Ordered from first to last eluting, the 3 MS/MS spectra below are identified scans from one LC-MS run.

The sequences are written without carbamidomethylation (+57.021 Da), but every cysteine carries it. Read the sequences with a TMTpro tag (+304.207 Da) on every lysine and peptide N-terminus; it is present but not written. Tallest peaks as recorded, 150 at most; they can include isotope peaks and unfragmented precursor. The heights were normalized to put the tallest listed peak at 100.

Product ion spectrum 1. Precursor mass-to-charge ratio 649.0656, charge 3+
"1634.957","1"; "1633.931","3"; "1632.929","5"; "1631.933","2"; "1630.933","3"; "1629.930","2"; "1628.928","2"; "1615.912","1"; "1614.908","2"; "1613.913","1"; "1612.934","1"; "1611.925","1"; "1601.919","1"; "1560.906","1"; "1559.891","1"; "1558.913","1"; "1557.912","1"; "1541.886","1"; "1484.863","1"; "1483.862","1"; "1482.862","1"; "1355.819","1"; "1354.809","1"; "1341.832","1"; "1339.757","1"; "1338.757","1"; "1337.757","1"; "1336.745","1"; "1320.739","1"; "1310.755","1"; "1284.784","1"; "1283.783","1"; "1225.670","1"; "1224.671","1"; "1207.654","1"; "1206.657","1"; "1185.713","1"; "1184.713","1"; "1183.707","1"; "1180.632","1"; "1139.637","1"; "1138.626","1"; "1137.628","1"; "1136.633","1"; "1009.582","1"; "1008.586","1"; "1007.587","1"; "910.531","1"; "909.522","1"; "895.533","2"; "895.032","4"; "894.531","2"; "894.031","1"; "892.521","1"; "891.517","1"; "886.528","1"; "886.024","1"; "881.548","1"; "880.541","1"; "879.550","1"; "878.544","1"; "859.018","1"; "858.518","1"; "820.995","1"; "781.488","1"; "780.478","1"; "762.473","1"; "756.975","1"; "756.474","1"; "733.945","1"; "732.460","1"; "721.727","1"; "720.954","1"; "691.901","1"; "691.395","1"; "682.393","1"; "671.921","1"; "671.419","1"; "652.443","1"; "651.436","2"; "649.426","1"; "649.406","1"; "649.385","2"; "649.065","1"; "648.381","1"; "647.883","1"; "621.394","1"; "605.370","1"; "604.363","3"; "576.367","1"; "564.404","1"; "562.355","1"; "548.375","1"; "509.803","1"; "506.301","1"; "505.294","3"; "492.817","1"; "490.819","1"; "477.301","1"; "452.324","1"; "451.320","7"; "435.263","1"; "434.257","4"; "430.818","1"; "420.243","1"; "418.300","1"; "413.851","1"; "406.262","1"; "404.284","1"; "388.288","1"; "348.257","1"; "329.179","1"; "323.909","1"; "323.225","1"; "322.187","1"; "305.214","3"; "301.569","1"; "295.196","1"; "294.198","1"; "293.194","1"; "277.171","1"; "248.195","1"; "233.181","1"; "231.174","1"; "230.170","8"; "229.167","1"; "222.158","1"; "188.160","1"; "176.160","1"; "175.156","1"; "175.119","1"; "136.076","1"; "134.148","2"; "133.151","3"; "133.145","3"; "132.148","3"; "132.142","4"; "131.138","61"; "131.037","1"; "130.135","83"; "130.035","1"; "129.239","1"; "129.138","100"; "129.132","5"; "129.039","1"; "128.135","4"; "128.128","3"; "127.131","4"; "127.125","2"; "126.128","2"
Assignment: EAVKEESIK
Conf.: 99%
Not ruled out: none in contention
Chemical formula: C68[13C]21H152N14[15N]6O26
Explained peaks:
- reporter ion, 126.128
- reporter ion, 127.125
- reporter ion, 127.131
- reporter ion, 128.128
- reporter ion, 128.135
- reporter ion, 129.132
- reporter ion, 129.138
- reporter ion, 130.135
- reporter ion, 131.138
- reporter ion, 132.142
- reporter ion, 132.148
- reporter ion, 133.145
- reporter ion, 133.151
- reporter ion, 134.148
- cleaved tag, 305.214
- a1, 406.262
- b1, 434.257
- b1 isotope, 435.263
- y1, 451.320
- y1 isotope, 452.324
- a2, 477.301
- b2, 505.294
- b2 isotope, 506.301
- y2, 564.404
- a3, 576.367
- b3, 604.363
- b3 isotope, 605.370
- parent 3+, 649.065
- y3, 651.436
- y3 isotope, 652.443
- y6 2+, 671.419
- y6 2+ isotope, 671.921
- b7-H2O 2+, 682.393
- b7 2+, 691.395
- b7 2+ isotope, 691.901
- y7 2+, 720.954
- int AVKE, 732.460
- y8 2+, 756.474
- y8 2+ isotope, 756.975
- y4-H2O, 762.473
- y4, 780.478
- y4 isotope, 781.488
- y5-H2O, 891.517
- y5-H2O isotope, 892.521
- y5, 909.522
- y5 isotope, 910.531
- y6, 1341.832

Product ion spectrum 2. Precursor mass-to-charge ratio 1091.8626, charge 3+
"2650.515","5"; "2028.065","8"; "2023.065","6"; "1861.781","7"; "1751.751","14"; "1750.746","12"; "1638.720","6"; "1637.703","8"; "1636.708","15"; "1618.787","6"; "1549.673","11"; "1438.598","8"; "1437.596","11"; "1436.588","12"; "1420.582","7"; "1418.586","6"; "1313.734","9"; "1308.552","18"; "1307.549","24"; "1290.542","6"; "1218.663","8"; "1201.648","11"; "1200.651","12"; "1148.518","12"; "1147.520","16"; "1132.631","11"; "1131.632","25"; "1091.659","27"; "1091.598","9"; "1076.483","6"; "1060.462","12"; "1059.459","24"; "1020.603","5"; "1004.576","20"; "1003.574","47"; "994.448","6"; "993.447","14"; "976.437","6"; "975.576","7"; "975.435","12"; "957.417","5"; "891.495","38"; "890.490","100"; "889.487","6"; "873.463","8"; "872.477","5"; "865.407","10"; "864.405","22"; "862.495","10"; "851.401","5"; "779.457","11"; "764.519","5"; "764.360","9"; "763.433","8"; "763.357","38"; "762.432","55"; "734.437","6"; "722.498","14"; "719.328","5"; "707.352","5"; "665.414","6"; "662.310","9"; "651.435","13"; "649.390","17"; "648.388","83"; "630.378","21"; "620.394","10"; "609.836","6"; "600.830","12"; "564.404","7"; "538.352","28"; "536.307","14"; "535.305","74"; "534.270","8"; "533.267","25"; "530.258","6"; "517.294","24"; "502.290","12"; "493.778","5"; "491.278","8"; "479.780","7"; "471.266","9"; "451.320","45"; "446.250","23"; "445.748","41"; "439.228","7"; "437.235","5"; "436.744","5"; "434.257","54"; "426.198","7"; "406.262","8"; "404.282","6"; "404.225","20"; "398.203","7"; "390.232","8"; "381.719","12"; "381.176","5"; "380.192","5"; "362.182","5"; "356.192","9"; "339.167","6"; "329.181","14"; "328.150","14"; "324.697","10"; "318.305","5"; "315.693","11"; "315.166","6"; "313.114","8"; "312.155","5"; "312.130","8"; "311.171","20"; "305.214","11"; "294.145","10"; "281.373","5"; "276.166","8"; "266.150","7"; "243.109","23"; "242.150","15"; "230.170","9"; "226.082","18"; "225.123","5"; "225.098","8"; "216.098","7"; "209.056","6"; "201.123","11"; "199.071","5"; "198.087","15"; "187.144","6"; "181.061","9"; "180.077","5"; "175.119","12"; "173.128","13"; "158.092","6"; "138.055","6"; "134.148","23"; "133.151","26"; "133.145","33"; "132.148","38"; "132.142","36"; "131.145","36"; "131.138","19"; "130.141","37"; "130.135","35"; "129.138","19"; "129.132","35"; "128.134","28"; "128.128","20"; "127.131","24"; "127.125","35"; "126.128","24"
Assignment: ETLNQLQSLQNSLECAM(+15.99)ETTEEQTR
Conf.: 90%
Not ruled out: none in contention
Chemical formula: C126[13C]7H222N36[15N]2O53S2
Explained peaks:
- reporter ion, 126.128
- reporter ion, 127.125
- reporter ion, 127.131
- reporter ion, 128.128
- reporter ion, 128.134
- reporter ion, 129.132
- reporter ion, 129.138
- reporter ion, 130.135
- reporter ion, 130.141
- reporter ion, 131.138
- reporter ion, 131.145
- reporter ion, 132.142
- reporter ion, 132.148
- reporter ion, 133.145
- reporter ion, 133.151
- reporter ion, 134.148
- y1-NH3, 158.092
- int SL-CO, 173.128
- y1, 175.119
- int QS-H2O, 198.087
- int SL, 201.123
- int QS, 216.098
- int QL, 242.150
- int NQ, 243.109
- y2, 276.166
- cleaved tag, 305.214
- int TLN-H2O, 311.171
- int NSL, 315.166
- int TLN, 329.181
- int LNQ, 356.192
- y3, 404.225
- a1, 406.262
- b1, 434.257
- b2-H2O, 517.294
- y4, 533.267
- y4 isotope, 534.270
- b2, 535.305
- b2 isotope, 536.307
- a3, 620.394
- b3-H2O, 630.378
- b3, 648.388
- b3 isotope, 649.390
- y5, 662.310
- a4, 734.437
- b4, 762.432
- y6, 763.357
- b4 isotope, 763.433
- y6 isotope, 764.360
- a5, 862.495
- y7, 864.405
- y7 isotope, 865.407
- b5-H2O, 872.477
- b5-NH3, 873.463
- b5, 890.490
- b5 isotope, 891.495
- y8-H2O, 975.435
- a6, 975.576
- y8-H2O isotope, 976.437
- y8, 993.447
- y8 isotope, 994.448
- b6, 1003.574
- b6 isotope, 1004.576
- y9-CH4SO, 1076.483
- b7, 1131.632
- b7 isotope, 1132.631
- y10-CH4SO, 1147.520
- y10-CH4SO isotope, 1148.518
- b8-H2O, 1200.651
- b8-H2O isotope, 1201.648
- b8, 1218.663
- y11-CH4SO, 1307.549
- y11-CH4SO isotope, 1308.552
- b9-H2O, 1313.734
- y12-CH4SO, 1436.588
- y12-CH4SO isotope, 1437.596
- y12-CH4SO 2nd isotope, 1438.598
- y13-CH4SO, 1549.673
- y14-CH4SO, 1636.708
- y14-CH4SO isotope, 1637.703
- y14-CH4SO 2nd isotope, 1638.720
- y15-CH4SO, 1750.746
- y15-CH4SO isotope, 1751.751

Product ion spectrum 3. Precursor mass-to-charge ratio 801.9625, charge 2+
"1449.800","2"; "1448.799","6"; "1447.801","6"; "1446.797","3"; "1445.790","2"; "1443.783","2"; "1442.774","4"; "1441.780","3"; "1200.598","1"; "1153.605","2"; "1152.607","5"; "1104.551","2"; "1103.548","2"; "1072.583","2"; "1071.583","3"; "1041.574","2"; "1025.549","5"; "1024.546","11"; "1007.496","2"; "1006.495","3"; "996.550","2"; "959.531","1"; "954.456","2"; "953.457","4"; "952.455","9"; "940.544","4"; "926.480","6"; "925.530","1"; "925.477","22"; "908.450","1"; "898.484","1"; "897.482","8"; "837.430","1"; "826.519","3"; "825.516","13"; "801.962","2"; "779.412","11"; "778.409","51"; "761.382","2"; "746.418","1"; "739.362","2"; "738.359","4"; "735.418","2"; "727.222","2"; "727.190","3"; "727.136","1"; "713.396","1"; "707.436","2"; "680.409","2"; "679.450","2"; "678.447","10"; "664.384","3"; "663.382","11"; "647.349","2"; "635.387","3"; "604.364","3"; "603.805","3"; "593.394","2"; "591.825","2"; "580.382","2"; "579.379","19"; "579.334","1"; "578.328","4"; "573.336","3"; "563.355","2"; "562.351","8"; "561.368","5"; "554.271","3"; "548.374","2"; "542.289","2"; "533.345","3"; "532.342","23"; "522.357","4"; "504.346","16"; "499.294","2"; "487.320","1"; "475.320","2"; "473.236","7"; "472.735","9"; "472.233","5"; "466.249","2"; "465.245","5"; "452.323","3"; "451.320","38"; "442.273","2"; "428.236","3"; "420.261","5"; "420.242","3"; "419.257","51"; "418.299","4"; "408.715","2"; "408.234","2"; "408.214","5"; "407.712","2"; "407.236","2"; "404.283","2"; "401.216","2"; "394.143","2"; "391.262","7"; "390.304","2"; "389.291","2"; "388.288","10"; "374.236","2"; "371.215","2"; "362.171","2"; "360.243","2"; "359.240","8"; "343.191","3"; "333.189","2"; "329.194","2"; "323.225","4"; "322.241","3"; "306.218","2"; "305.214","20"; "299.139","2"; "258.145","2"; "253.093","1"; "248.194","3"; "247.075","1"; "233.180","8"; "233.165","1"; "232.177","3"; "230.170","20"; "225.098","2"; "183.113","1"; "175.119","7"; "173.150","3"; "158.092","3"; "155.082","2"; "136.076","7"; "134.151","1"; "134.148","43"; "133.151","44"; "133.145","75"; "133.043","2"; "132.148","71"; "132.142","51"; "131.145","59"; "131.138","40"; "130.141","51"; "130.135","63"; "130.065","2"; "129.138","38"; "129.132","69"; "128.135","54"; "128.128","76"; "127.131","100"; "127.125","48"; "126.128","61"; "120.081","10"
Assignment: NIMDFVQK
Conf.: 99%
Not ruled out: none in contention
Chemical formula: C60[13C]14H121N13[15N]4O19S
Explained peaks:
- imm(F), 120.081
- reporter ion, 126.128
- reporter ion, 127.125
- reporter ion, 127.131
- reporter ion, 128.128
- reporter ion, 128.135
- reporter ion, 129.132
- reporter ion, 129.138
- reporter ion, 130.135
- reporter ion, 130.141
- reporter ion, 131.138
- reporter ion, 131.145
- reporter ion, 132.142
- reporter ion, 132.148
- reporter ion, 133.145
- reporter ion, 133.151
- reporter ion, 134.148
- reporter ion, 134.151
- int MD, 247.075
- cleaved tag, 305.214
- cleaved tag isotope, 306.218
- int DFV, 362.171
- a1, 391.262
- int MDF, 394.143
- b1, 419.257
- b1 isotope, 420.261
- y1, 451.320
- y1 isotope, 452.323
- a2, 504.346
- b2, 532.342
- b2 isotope, 533.345
- y2-H2O, 561.368
- y2-NH3, 562.351
- y2-NH3 isotope, 563.355
- y2, 579.379
- y2 isotope, 580.382
- a3, 635.387
- b3, 663.382
- b3 isotope, 664.384
- y3, 678.447
- y3 isotope, 679.450
- b4-NH3, 761.382
- b4, 778.409
- b4 isotope, 779.412
- parent 2+, 801.962
- y4, 825.516
- y4 isotope, 826.519
- a5, 897.482
- a5 isotope, 898.484
- b5-NH3, 908.450
- b5, 925.477
- b5 isotope, 926.480
- y5, 940.544
- a6, 996.550
- b6, 1024.546
- b6 isotope, 1025.549
- y6, 1071.583
- y6 isotope, 1072.583
- b7, 1152.607
- b7 isotope, 1153.605

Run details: Material from Rattus norvegicus was analysed. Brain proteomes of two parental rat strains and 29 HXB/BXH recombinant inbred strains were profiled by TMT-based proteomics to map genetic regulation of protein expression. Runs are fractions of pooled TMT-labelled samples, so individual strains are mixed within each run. Experimental condition: material: whole brain. Digest: trypsin. Spectra were acquired by HCD fragmentation; the instrument was Orbitrap Fusion.